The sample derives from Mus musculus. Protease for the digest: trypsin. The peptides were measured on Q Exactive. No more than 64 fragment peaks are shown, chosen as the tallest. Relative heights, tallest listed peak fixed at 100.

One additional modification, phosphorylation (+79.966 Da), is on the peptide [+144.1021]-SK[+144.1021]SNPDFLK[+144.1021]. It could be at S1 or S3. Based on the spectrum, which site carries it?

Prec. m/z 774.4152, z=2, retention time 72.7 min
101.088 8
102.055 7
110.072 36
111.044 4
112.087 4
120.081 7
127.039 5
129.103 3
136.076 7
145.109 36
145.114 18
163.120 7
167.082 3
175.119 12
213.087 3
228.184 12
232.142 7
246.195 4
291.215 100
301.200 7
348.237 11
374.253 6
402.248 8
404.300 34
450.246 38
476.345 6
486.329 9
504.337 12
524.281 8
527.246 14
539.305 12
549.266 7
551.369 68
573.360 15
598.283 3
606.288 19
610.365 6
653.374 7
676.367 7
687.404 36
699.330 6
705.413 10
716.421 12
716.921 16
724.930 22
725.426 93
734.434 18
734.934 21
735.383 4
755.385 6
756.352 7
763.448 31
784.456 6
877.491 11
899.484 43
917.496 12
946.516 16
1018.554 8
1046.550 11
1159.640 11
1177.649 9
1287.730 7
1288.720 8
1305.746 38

The answer is S3, corresponding to [+144.1021]-SK[+144.1021]S[+79.9663]NPDFLK[+144.1021]. The fragment evidence, b1 at 232.142 and b2 at 504.337, agrees with S3 but not with S1.

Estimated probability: 99%
Marked peaks:
| m/z | ion |
|---|---|
| 120.081 | Imm-F |
| 145.109 | tag ion |
| 213.087 | int(PD) |
| 232.142 | b1 |
| 291.215 | y1 |
| 404.300 | y2 |
| 450.246 | b6-H3PO4(2+) |
| 476.345 | a2 |
| 486.329 | b2-H2O |
| 504.337 | b2 |
| 551.369 | y3 |
| 573.360 | b3-H3PO4 |
| 687.404 | b4-H3PO4 |
| 725.426 | parent-H3PO4(2+) |
| 763.448 | y5 |
| 784.456 | b5-H3PO4 |
| 877.491 | y6 |
| 899.484 | b6-H3PO4 |
| 946.516 | y7-H3PO4 |
| 1046.550 | b7-H3PO4 |
| 1159.640 | b8-H3PO4 |